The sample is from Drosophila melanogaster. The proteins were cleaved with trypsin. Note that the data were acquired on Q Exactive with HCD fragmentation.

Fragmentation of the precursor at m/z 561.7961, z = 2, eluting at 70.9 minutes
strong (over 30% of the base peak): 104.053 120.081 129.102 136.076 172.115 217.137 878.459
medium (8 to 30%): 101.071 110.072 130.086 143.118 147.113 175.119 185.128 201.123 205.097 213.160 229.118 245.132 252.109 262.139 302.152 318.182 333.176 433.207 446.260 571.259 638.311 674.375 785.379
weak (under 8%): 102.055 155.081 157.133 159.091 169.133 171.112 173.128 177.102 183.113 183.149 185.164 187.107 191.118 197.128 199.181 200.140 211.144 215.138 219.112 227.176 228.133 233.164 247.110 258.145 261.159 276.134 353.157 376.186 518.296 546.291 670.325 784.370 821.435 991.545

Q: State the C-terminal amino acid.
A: Lysine [K].

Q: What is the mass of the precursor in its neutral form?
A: Computed: 1121.578 Da. Method: (m/z − 1.00728) × 2.

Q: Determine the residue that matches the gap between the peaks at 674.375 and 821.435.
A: The step is 147.060; phenylalanine (F) has residue mass 147.068 and matches it.

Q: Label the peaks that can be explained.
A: 217.137 [a2], 120.081 [imm(F)], 104.053 [imm(M)], 878.459 [y8], 129.102 [y1-H2O], 245.132 [b2], 147.113 [y1], 333.176 [y3], 446.260 [y4], 433.207 [int. GFID], 205.097 [int. GF], 262.139 [y2], 130.086 [y1-NH3], 201.123 [int. ID-CO], 674.375 [y6], 229.118 [int. ID], 185.128 [int. LA], 318.182 [int. LGF], 302.152 [b3], 143.118 [int. LG-CO], 177.102 [int. GF-CO], 171.112 [int. LG], 991.545 [y9], 233.164 [int. FI-CO], 157.133 [int. LA-CO], 261.159 [int. FI], 821.435 [y7], 376.186 [int. FID]

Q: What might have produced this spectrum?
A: MLGFIDLADK (99%)

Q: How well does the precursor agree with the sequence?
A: theoretical_mz=561.7968; error=-1.3 ppm.

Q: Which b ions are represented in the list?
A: b2 and b3.